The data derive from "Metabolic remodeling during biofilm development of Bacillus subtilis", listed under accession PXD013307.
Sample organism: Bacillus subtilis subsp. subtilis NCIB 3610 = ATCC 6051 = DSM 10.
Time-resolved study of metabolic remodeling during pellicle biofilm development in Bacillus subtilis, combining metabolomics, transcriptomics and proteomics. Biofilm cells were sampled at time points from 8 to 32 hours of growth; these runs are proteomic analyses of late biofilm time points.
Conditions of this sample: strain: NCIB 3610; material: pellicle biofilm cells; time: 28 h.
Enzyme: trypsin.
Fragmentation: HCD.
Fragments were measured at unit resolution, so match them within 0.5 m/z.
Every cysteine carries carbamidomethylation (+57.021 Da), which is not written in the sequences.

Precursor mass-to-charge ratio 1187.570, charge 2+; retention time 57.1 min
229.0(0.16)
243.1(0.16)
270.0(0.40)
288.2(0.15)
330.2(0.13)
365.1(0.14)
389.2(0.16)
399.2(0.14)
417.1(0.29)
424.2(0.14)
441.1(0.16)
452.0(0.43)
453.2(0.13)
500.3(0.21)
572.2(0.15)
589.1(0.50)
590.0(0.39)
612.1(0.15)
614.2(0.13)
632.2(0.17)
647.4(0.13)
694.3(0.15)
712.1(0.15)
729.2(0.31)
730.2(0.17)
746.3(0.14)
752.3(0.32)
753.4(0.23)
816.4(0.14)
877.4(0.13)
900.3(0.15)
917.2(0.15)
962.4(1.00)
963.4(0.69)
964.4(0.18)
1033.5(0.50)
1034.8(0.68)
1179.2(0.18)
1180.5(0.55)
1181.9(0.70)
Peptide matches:
1. SSIETNNMGFLFAPLYHSSMK | near certain, 99%
PTMs: none | Chemical formula: C106H160N26O32S2 | Share of listed intensity explained: 63% | Backbone bonds with an ion: 13 of 20 | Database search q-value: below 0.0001 | Taxon: Bacillus subtilis | Measured neutral mass: 2373.125 Da
Fragment matches: b3-H2O = 270.0, b3 = 288.2, y3 = 365.1, a4 = 389.2, b4-H2O = 399.2, b4 = 417.1, y4 = 452.0, y4 isotope = 453.2, y5-NH3 = 572.2, y5 = 589.1, b6-H2O = 614.2, b6 = 632.2, y11^2+ = 647.4, b7-NH3 = 729.2, b7-NH3 isotope = 730.2, b7 = 746.3, y6 = 752.3, b8 = 877.4, b9-NH3 = 917.2, y8 = 962.4, y8 isotope = 963.4, y9 = 1033.5, y10 = 1180.5